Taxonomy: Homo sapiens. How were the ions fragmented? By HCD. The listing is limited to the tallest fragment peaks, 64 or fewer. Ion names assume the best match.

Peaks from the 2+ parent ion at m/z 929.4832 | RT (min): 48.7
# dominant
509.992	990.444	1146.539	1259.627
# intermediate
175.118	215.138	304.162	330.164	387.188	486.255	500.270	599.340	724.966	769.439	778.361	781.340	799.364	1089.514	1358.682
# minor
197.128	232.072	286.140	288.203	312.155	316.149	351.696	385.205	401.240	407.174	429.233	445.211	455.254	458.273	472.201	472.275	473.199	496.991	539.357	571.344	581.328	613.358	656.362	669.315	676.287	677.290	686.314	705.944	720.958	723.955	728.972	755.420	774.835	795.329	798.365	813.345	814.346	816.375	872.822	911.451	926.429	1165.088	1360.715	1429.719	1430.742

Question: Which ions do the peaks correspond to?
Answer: 175.118 y(1); 197.128 b(2)-H2O; 215.138 b(2); 286.140 int DVA; 312.155 b(3)-H2O; 316.149 int TDV; 330.164 b(3); 385.205 int DVAV; 387.188 int TDVA; 401.240 a(4); 429.233 b(4); 472.275 a(5); 500.270 b(5); 571.344 a(6); 581.328 b(6)-H2O; 599.340 b(6); 769.439 b(8); 778.361 y(6); 990.444 y(8); 1089.514 y(9); 1146.539 y(10); 1259.627 y(11); 1358.682 y(12); 1429.719 y(13)

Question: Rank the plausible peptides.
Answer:
#1 ITDVAVIGVPDMTWGQR, probability 99%

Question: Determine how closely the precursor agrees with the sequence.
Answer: Calculated m/z 929.4800 implies an error of +3.4 ppm.

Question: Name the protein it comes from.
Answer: Malonate--CoA ligase ACSF3, mitochondrial (ACSF3, Q4G176), residues 499 to 515.

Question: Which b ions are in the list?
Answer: b2, b3, b4, b5, b6 and b8.

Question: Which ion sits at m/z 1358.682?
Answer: The peak at m/z 1358.682 is y(12): the last 12 residues (VIGVPDMTWGQR), charge 1+.